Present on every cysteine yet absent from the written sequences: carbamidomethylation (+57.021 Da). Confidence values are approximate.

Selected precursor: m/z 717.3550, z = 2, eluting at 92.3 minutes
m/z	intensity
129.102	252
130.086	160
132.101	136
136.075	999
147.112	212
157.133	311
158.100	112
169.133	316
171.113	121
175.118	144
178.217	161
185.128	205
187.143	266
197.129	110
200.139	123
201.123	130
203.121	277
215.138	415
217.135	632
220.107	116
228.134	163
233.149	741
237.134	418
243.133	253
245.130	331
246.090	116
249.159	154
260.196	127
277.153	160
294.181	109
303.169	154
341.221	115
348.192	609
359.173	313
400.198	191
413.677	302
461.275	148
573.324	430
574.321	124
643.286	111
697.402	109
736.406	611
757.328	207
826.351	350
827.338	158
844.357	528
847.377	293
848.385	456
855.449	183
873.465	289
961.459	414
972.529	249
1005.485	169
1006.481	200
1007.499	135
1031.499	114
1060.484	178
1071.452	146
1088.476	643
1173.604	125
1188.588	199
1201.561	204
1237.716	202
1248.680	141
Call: VHYENNSPFLTI
Estimated probability: 0.99
Elemental formula: C66H96N16O20
Theoretical neutral mass: 1432.6987 Da
Error: -2.3 ppm
Intensity explained: 35%
Organism: Homo sapiens
Cleavage: one end was not made by the enzyme
Residues the ladder does not order: V1-H2, E4-N5, P8-F9
Peak identities:
| m/z | ion |
|---|---|
| 132.101 | y1 |
| 136.075 | imm(Y) |
| 215.138 | y2-H2O |
| 233.149 | y2 |
| 237.134 | b2 |
| 400.198 | b3 |
| 413.677 | b7-H2O++ |
| 643.286 | b5 |
| 757.328 | b6 |
| 826.351 | b7-H2O |
| 827.338 | b7-NH3 |
| 844.357 | b7 |
| 1060.484 | a9 |
| 1071.452 | b9-NH3 |
| 1088.476 | b9 |
| 1201.561 | b10 |

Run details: Species of origin: Homo sapiens. The proteins had been digested by trypsin. The experiment used Orbitrap Fusion Lumos as its mass spectrometer.